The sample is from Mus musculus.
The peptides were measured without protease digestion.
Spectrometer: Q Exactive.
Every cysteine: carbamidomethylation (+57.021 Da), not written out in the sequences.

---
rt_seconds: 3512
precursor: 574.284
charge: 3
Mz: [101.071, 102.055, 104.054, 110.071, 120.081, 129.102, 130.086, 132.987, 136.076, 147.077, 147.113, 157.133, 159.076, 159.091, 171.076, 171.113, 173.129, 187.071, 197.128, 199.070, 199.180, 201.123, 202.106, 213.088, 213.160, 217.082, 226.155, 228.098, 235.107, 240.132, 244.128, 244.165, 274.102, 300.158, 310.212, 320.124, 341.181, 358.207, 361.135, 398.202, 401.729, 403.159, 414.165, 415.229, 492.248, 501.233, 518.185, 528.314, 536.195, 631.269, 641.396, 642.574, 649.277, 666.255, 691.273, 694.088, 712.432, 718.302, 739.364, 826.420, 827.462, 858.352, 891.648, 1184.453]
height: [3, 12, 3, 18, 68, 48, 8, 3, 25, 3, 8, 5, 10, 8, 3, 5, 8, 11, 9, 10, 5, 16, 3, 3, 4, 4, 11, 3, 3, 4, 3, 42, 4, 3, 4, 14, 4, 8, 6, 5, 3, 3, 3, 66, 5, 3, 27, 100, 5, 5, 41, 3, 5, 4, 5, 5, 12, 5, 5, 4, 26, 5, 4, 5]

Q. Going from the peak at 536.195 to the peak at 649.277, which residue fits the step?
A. The step is 113.082; leucine or isoleucine (L/I) has residue mass 113.084 and matches it.

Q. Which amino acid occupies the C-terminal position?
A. Lysine, written K.

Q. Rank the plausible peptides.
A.
  ESFGDLSSADAILGNPK (prob. 0.99)

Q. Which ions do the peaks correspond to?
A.
147.113	y1
244.165	y2
358.207	y3
415.229	y4
528.314	y5
641.396	y6
712.432	y7
827.462	y8
217.082	b2
536.195	b5
649.277	b6
129.102	y1-H2O
130.086	y1-NH3
226.155	y2-H2O
341.181	y3-NH3
398.202	y4-NH3
199.070	b2-H2O
403.159	b4-H2O
518.185	b5-H2O
631.269	b6-H2O
718.302	b7-H2O
102.055	a1
159.076	SA internal
171.113	LG internal
173.129	LS-CO internal
187.071	AD internal
201.123	LS internal
235.107	SF internal
274.102	SAD internal
320.124	FGD internal
361.135	SSAD internal
120.081	imm F

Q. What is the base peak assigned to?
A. Assignment for m/z 528.314: y5, i.e. the last 5 residues (LGNPK), charge 1+.